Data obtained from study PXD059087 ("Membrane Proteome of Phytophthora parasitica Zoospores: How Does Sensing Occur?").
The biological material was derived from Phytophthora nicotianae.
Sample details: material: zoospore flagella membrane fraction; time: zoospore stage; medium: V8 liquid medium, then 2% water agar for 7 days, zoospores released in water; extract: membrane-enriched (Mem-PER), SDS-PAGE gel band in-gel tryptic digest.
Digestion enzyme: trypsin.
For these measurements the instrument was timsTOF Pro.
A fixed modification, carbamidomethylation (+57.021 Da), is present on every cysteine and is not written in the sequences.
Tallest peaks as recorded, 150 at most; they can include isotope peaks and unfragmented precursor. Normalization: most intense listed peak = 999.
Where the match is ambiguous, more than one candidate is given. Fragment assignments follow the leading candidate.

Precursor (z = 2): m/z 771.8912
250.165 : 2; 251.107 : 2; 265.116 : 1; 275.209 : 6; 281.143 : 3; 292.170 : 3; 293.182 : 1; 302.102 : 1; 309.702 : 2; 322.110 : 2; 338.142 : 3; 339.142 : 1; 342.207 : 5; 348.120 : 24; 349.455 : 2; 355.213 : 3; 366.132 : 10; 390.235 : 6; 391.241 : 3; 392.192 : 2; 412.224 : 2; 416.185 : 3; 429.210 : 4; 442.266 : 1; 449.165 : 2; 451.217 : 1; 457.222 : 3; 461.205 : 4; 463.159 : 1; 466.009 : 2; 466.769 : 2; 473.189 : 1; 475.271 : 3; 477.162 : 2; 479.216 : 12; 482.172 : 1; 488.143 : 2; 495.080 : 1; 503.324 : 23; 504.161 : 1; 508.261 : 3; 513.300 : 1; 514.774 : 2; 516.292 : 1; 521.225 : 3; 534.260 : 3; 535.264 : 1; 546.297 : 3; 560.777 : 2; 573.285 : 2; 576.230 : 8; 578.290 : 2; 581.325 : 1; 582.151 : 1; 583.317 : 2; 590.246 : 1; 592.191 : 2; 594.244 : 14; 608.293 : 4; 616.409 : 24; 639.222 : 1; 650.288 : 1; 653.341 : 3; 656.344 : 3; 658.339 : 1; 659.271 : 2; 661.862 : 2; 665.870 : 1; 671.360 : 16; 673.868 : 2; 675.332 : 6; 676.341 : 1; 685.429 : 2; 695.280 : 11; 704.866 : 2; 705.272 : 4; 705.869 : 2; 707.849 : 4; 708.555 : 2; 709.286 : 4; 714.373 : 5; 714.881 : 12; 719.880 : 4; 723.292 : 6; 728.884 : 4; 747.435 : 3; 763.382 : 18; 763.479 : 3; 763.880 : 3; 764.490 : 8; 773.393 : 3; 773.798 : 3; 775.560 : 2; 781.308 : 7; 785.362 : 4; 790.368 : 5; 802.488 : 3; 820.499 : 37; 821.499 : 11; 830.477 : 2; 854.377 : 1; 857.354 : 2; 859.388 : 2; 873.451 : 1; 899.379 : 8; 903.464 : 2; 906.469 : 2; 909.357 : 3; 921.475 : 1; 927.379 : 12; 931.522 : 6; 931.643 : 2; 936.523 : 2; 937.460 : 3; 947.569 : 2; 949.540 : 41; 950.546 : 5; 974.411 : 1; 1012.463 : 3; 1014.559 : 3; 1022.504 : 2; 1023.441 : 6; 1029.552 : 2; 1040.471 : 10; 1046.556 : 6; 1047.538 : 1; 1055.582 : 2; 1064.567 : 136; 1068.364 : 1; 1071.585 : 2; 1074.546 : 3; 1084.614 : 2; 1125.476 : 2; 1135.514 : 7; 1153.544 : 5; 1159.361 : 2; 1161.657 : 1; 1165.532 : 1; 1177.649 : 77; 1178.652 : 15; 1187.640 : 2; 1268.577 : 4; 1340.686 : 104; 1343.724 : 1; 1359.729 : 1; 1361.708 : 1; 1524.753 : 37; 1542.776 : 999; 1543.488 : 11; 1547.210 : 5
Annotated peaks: y2 +KK = 275.209; y3 +D = 390.235; y4 +L = 503.324; y5 +I = 616.409; y6 +F = 763.479; y7 +G = 820.499; y8 +E = 949.540; y8^2+ = 475.271; y9 +D = 1064.567; y10 +L = 1177.649; y12^2+ +SY = 714.373; b3 +DSY = 366.132; b4 +L = 479.216; b5 +D = 594.244; b6 +E = 723.292; b8 +GF = 927.379; b9 +I = 1040.471; b10 +L = 1153.544; b11 +D = 1268.577; y7-H2O = 802.488; y8-H2O = 931.522; y9-H2O = 1046.556; y9-NH3 = 1047.538; y11-H2O^2+ = 661.862; b3-H2O = 348.120; b4-H2O = 461.205; b5-H2O = 576.230; b6-H2O = 705.272; b8-H2O = 909.357; a8 = 899.379; a9 = 1012.463; p-NH3^2+ = 763.382; p = 1542.776; internal-DEG = 302.102; internal-ILD = 342.207; internal-YLDE = 521.225; y3 M+1 = 391.241; p-NH3^2+ M+1 = 763.880; y7 M+1 = 821.499; y8 M+1 = 950.546; y10 M+1 = 1178.652
Peptide call: DSYLDEGFILDKK (90%); alternatively DSYLDEGFLLDKK (5%)
Elemental formula: C70H107N15O24 | Bond coverage: 10 of 12 | Precursor neutral mass: 1541.768 Da | Residues whose order the peaks leave open: S2-Y3